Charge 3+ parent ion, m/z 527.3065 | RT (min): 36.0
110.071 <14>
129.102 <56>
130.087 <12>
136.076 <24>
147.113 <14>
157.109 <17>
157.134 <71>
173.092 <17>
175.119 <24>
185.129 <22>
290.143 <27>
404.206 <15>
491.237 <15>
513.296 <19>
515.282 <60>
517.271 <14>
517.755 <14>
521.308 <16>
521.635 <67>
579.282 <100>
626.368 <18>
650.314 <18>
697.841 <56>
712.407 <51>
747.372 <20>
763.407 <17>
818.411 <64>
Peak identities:
175.119	y1
517.271	y5
513.296	y10 2+
712.407	y14 2+
626.368	b6
157.109	y1-H2O
521.308	prec-H2O 3+
521.635	prec-NH3 3+
Hits:
1. RPTLSAPLARPTSGR - 90%
Modified residues: none
Elemental formula: C67H118N24O20
Explained intensity: 26%
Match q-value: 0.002
Taxon: Homo sapiens
Measured neutral mass: 1578.898 Da
Looks chimeric with: M(+15.99)QKEITALAPSTM(+15.99)K [z=3] - y1 147.113, y5 579.282, b6 747.372, y7 763.407, b7 818.411

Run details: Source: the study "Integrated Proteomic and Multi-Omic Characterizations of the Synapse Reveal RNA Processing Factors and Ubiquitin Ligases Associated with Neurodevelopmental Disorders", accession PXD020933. Organisms in this study: Homo sapiens and Mus musculus. Conditions of this sample: material: fetal cortex; time: third trimester; extract: postsynaptic density fraction. Proteolytic enzyme: trypsin. The spectra come from Q Exactive, and fragmentation was by HCD.